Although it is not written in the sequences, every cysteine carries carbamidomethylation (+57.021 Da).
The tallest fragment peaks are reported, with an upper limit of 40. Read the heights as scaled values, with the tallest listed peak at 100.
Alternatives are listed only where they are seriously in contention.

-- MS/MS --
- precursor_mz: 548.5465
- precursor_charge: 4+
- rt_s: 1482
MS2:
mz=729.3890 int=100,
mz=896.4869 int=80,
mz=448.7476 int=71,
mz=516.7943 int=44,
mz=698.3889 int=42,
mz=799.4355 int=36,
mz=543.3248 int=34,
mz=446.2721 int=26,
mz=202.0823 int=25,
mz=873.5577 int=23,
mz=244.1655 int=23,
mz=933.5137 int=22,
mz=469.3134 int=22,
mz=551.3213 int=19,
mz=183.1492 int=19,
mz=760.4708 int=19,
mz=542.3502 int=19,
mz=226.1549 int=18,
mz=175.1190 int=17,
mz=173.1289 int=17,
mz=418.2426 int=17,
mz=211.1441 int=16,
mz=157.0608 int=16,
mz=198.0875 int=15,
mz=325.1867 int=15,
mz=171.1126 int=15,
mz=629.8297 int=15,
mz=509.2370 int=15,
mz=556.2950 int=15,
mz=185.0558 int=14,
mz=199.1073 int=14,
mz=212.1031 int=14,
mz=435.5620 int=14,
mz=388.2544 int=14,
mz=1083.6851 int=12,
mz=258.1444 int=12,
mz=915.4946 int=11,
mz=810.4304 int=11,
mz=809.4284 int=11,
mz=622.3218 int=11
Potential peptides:
#1 SKELDNFCNPIIYKPKPK [high]
Elemental formula: C100H159N25O28S | Monoisotopic mass: 2190.1507 Da | Mass error: +2.8 ppm | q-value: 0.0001 | Species: Homo sapiens | Residues the ladder does not order: S1-N9, P10-I11, Y13-K14, P15-K16, P17-K18
Annotated peaks: [(199.1073, "b2-NH3"), (226.1549, "y2-H2O"), (244.1655, "y2"), (469.3134, "y4"), (542.3502, "y9^2+"), (760.4708, "y6"), (873.5577, "y7"), (1083.6851, "y9")]

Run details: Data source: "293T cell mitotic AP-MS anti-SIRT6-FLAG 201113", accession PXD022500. Organism(s): Homo sapiens. The study asks how SIRT6 and the anaphase-promoting complex (APC/C) regulate each other during mitosis. HEK293T cells stably expressing FLAG-tagged SIRT6 or an empty vector were arrested in mitosis with paclitaxel, and anti-FLAG immunoprecipitates were analysed by affinity purification mass spectrometry to find SIRT6 interaction partners. Experimental condition: strain: HEK293T; material: cells; treatment: paclitaxel (mitotic arrest); time: mitosis; medium: DMEM with 10% fetal bovine serum; extract: anti-FLAG immunoprecipitation, in-gel digest. Proteolysis: trypsin. Spectra were acquired by HCD fragmentation; the instrument was Q Exactive HF.